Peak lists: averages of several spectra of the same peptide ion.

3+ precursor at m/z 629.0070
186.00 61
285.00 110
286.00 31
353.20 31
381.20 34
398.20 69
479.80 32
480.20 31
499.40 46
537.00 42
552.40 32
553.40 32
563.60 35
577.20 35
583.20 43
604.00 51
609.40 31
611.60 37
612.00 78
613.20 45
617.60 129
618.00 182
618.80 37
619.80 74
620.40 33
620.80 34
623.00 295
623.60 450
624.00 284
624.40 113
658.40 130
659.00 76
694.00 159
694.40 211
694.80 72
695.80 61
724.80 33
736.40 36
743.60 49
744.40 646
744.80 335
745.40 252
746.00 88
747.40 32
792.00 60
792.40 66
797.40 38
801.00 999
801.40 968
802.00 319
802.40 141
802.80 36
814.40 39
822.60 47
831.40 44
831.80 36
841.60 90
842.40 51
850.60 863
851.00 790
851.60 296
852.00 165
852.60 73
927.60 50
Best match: GQVLTADELHVLYEGIK
ID confidence: confident
Molecular formula: C85H137N21O27 | Calculated monoisotopic mass: 1883.9993 Da | Explained intensity: 37% | Backbone bonds with an ion: 8 of 16 | Stretches of unproven order: G1-Q2, D7-E8, H10-L12, Y13-K17
Identified fragments: 801.00 y14++, 850.60 y15++, 744.40 y13++, 623.00 parent-H2O+++, 694.00 y12++, 658.40 y11++, 285.00 b3, 841.60 y15-H2O++, 398.20 b4, 186.00 b2, 927.60 b9, 499.40 b5, 814.40 b8, 381.20 b4-NH3, 479.80 y8++, 552.40 b6-H2O, 609.40 y5

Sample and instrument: The sample derives from Danio rerio. How were the ions fragmented? By CID. MS2 resolution: low (0.5 m/z tolerance).